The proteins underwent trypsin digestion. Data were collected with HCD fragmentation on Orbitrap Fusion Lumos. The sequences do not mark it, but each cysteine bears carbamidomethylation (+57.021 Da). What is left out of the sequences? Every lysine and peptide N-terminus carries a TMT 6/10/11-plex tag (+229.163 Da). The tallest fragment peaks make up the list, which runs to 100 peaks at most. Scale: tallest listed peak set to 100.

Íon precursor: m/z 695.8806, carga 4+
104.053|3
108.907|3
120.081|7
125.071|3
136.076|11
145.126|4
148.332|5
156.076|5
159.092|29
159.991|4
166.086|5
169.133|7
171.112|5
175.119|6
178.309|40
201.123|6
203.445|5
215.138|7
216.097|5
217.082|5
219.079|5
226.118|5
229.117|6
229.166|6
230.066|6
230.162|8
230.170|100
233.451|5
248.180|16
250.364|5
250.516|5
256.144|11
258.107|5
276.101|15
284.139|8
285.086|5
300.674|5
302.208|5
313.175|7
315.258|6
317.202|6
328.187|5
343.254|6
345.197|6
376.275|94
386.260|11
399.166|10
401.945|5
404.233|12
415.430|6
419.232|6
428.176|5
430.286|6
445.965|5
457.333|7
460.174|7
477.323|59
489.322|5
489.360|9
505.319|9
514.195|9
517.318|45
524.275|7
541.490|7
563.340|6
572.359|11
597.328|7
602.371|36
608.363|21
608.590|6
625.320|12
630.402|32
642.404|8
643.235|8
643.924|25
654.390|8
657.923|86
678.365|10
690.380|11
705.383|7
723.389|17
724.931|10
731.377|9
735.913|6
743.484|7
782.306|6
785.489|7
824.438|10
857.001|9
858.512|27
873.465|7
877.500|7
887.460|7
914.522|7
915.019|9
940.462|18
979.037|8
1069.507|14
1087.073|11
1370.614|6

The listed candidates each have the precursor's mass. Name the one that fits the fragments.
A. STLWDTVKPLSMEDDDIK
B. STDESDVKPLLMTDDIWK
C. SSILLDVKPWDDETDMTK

The answer is C, SSILLDVKPWDDETDMTK. b and y ions matched to peaks: 3 for A, 2 for B and 16 for C.

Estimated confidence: almost certain, 99%
Ion assignments: imm M = 104.053, imm W = 159.092, SI internal = 201.123, TD internal = 217.082, LD internal = 229.117, y2-H2O++ = 230.162, tag ion = 230.170, PW-CO internal = 256.144, PW internal = 284.139, b1+ = 317.202, LDV internal = 328.187, y1+ = 376.275, PWD internal = 399.166, b2+ = 404.233, VK internal = 457.333, y2+ = 477.323, a3+ = 489.322, PWDD internal = 514.195, b3+ = 517.318, DVK internal = 572.359, y3+ = 608.363, b4+ = 630.402, PWDDE internal = 643.235, b8++ = 657.923, y4-H2O+ = 705.383, y4+ = 723.389, b5+ = 743.484, y5+ = 824.438, b11++ = 857.001, b6+ = 858.512, b12++ = 914.522, b12++ 13C = 915.019, b13++ = 979.037, b15++ = 1087.073